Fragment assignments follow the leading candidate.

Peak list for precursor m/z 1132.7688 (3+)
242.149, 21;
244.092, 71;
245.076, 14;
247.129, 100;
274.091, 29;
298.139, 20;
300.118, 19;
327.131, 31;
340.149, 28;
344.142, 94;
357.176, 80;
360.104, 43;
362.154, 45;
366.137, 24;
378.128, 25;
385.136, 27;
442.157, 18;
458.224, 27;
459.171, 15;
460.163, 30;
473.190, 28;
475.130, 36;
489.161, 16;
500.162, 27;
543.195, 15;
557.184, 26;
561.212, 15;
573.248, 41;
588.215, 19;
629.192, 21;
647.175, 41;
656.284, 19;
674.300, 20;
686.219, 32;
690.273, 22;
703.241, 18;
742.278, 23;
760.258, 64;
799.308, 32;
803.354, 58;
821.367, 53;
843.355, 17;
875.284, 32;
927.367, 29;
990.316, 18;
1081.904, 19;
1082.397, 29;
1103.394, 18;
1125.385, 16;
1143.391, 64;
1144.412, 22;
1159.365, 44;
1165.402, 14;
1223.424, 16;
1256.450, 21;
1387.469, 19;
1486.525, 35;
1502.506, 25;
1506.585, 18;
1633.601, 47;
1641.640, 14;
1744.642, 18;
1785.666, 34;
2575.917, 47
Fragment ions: no ion series assigned
Candidate sequences: unknown
Measured neutral mass: 3395.285 Da

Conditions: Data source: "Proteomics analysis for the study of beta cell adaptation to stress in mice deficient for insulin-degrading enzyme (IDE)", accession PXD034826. Sample source (organism): Mus musculus. Sample details: strain: NOD; material: pancreatic islets. The peptides come from proteins digested with trypsin. Instrument used: timsTOF. Multiply charged fragments may be listed at their singly charged m/z, since the data were charge-deconvoluted.